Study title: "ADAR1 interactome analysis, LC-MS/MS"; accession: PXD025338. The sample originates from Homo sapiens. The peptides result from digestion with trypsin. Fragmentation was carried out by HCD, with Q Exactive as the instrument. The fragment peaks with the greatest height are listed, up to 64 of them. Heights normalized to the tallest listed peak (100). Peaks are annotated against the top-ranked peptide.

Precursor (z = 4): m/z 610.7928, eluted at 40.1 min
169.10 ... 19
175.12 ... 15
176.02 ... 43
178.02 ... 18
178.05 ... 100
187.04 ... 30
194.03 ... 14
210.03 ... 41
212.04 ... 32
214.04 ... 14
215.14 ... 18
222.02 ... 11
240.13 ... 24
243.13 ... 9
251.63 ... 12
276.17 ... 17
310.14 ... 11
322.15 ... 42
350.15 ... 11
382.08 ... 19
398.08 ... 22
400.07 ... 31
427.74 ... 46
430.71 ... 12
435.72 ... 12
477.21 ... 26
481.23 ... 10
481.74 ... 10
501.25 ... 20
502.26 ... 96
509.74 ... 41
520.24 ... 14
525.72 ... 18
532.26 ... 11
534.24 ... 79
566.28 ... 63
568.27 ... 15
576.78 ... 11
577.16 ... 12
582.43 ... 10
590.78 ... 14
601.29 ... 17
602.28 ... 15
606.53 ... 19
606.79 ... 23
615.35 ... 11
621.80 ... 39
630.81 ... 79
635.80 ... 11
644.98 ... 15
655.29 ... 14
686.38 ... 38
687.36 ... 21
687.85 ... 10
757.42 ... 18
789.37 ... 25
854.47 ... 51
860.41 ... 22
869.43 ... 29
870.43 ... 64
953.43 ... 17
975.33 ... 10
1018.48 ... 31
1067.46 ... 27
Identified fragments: y1 +R = 175.12, y3 +YY = 501.25, y6 +CGK = 789.37, y7 +A = 860.41, y7²⁺ = 430.71, y8²⁺ +T = 481.23, y9 +G = 1018.48, y9²⁺ = 509.74, y10²⁺ +L = 566.28, y11²⁺ +E = 630.81, b5 = 532.26, b9 = 953.43, b9²⁺ = 477.21, b10 +N = 1067.46, b10²⁺ = 534.24, b11²⁺ +I = 590.78, b12²⁺ +E = 655.29, y11-H2O²⁺ = 621.80, b3-H2O = 240.13, b10-NH3²⁺ = 525.72, precursor-NH3⁴⁺ = 606.53, y8²⁺ isotope = 481.74, precursor-NH3⁴⁺ isotope = 606.79
Rank 1: TGVHHYSGNNIELGTACGKYYR (confidence 0.99)
PTMs: none; Error: +1.3 ppm; Intensity explained: 38%; Backbone bonds with an ion: 11 of 21; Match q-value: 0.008; Protein: Large ribosomal subunit protein eL30 (RPL30, P62888); Residues: 69-90; Taxon: Homo sapiens; Precursor neutral mass: 2439.142 Da; Stretches of unproven order: T1-H5, Y6-N9, C17-K19